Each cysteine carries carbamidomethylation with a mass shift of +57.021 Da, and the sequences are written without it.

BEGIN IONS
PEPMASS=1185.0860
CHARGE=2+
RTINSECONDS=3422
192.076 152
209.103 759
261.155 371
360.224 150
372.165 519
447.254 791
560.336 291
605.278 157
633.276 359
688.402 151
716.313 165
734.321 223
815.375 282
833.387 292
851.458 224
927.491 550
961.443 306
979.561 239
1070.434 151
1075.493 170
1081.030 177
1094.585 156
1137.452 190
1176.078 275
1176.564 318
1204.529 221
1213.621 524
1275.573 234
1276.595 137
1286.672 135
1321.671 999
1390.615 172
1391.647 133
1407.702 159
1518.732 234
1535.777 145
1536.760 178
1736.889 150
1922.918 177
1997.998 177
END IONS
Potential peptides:
  AHYGGFTVQNEAN[Deamidated]KYQISVNK 0.99
Theoretical neutral mass: 2368.1448 Da; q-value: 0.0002; Protein match: Fibrinogen beta chain (FGB, P02675); Residues: 354-374; Taxon: Homo sapiens; Measured neutral mass: 2368.157 Da; Residues the ladder does not order: A1-H2, G4-F6, N20-K21
Ions assigned: 447.254 y4; 209.103 b2; 372.165 b3; 261.155 y2; 633.276 b6; 1176.564 precursor-NH3²⁺; 961.443 b9; 833.387 b8; 560.336 y5; 815.375 b8-H2O; 1176.078 precursor-H2O²⁺; 979.561 y8; 1518.732 y13-H2O; 1275.573 b12; 851.458 y7; 734.321 b7; 1204.529 b11; 1536.760 y13; 1997.998 y18; 1081.030 y19²⁺; 1922.918 b17; 1390.615 b13; 1075.493 b10; 716.313 b7-H2O; 605.278 a6; 1094.585 y9; 688.402 y6; 1736.889 y15; 360.224 y3

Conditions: organism=Homo sapiens. Sample details: material: wound fluid; clinical group: fingertip amputation wound; treatment: silicone finger cap. Proteins were subjected to digestion with trypsin. The mass spectrometer was Q Exactive HF.